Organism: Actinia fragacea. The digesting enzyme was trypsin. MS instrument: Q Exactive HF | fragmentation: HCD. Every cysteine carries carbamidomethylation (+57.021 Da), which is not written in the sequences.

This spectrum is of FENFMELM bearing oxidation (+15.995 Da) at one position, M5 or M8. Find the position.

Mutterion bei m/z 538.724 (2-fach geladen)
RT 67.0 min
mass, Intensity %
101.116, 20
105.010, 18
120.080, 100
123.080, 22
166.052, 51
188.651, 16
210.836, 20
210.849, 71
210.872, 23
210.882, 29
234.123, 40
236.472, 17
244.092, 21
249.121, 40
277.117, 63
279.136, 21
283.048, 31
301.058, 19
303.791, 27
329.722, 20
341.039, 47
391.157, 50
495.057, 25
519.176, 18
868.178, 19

Localized to M8: FENFMELM(ox). Localization to M8 is in line with y(1) at 166.052 and y(2) at 279.136; localization to M5 is not.

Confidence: very high, 98%
Peak assignments: {"y(1)": 166.05, "y(2)": 279.14, "b(2)": 277.12, "b(3)": 391.16, "a(2)": 249.12, "imm(F)": 120.08}